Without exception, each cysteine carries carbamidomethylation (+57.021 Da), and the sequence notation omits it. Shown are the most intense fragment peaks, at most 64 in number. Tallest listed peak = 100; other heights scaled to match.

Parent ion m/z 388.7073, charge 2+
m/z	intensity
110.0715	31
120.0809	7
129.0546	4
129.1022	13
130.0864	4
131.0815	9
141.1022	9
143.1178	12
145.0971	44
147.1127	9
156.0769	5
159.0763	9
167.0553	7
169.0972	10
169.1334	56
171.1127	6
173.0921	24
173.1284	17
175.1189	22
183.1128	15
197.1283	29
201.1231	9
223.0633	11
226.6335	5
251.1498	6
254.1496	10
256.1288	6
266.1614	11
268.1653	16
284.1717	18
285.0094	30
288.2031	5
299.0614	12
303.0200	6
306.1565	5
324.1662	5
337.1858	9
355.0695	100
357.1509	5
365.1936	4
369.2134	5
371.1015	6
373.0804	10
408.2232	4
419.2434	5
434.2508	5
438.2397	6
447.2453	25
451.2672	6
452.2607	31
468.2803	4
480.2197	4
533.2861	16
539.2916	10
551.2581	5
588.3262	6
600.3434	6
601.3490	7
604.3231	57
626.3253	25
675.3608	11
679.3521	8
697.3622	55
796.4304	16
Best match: TAANMLR - almost certain, 99%
Modifications: none | Precursor mass error: -1.3 ppm | Intensity explained: 19% | Bonds covered: 6 of 6 | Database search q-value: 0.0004 | From protein: Ph domain protein (A0A0F7SI44) | Order not fixed by the main ion series: none
Explained peaks:
y(1) 175.1189
y(2) 288.2031
y(3) 419.2434
y(4) 533.2861
y(5) 604.3231
y(6) 675.3608
b(2) 173.0921
a(2) 145.0971
Likely also present: LSAPVASSPAHK/3 at m/z 388.88, with y(1) 147.1127, b(2) 201.1231, y(2) 284.1717, b(4) 369.2134, y(4) 452.2607, b(5) 468.2803, y(5) 539.2916, y(6) 626.3253, y(7) 697.3622, y(8) 796.4304

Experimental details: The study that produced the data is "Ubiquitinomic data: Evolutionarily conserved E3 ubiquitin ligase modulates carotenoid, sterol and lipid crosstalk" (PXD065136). The sample under study is from Phaffia rhodozyma. Experimental condition: strain: CBS 6938; material: cells; time: 12 h culture; extract: K-ε-GG ubiquitin remnant peptide enrichment. Proteins were proteolysed with trypsin. Fragment spectra were generated by HCD and measured on Q Exactive HF-X.